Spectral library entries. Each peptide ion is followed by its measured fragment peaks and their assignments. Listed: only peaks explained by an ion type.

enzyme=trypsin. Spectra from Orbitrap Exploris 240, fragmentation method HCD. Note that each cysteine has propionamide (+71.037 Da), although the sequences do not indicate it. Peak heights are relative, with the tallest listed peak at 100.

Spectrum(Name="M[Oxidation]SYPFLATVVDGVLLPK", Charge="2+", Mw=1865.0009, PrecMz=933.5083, peaks=[
    (171.076, 5, "b2-CH4SO"),
    (207.080, 9, "a2"),
    (217.064, 5, "b2-H2O"),
    (217.134, 11, "internal PF-CO"),
    (226.155, 6, "y2-H2O"),
    (235.075, 76, "b2"),
    (244.166, 49, "y2"),
    (245.128, 16, "internal PF"),
    (261.123, 4, "internal YP"),
    (334.140, 18, "b3-CH4SO"),
    (357.250, 11, "y3"),
    (358.211, 16, "internal PFL"),
    (370.143, 5, "a3"),
    (380.127, 17, "b3-H2O"),
    (398.138, 100, "b3"),
    (429.251, 10, "internal PFLA"),
    (470.334, 7, "y4"),
    (626.424, 20, "y6"),
    (629.363, 7, "internal PFLATV"),
    (726.432, 4, "y14-NH3^2"),
    (734.942, 8, "y14^2"),
    (735.441, 9, "y14^2 M+1"),
    (741.450, 11, "y7"),
    (816.475, 5, "y15^2"),
    (816.974, 8, "y15^2 M+1"),
    (840.517, 15, "y8"),
    (939.591, 13, "y9"),
    (1040.636, 27, "y10"),
    (1094.641, 5, "y11-NH3"),
    (1111.669, 43, "y11"),
    (1224.757, 24, "y12"),
    (1371.829, 6, "y13"),
    (1372.832, 6, "y13 M+1"),
    (1468.877, 90, "y14")
])
Match confidence: 0.99

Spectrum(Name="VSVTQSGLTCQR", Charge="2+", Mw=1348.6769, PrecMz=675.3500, peaks=[
    (159.113, 16, "a2"),
    (169.098, 6, "b2-H2O"),
    (173.128, 6, "internal VT-CO"),
    (175.120, 15, "y1"),
    (187.108, 25, "b2"),
    (201.124, 10, "internal VT"),
    (216.099, 4, "internal QS"),
    (230.114, 22, "internal TQ"),
    (268.166, 28, "b3-H2O"),
    (270.146, 6, "internal SVT-H2O"),
    (288.154, 6, "internal SVT"),
    (303.179, 6, "y2"),
    (369.218, 10, "b4-H2O"),
    (387.225, 11, "b4"),
    (473.232, 8, "y8-H2O^2"),
    (477.225, 11, "y3"),
    (482.239, 4, "y8^2"),
    (523.753, 5, "y9-H2O^2"),
    (532.763, 8, "y9^2"),
    (578.270, 29, "y4"),
    (691.364, 6, "y5"),
    (748.378, 57, "y6"),
    (835.411, 100, "y7"),
    (946.448, 11, "y8-NH3"),
    (963.468, 50, "y8"),
    (1064.514, 66, "y9"),
    (1163.588, 11, "y10"),
    (1250.615, 10, "y11")
])
Match confidence: 0.90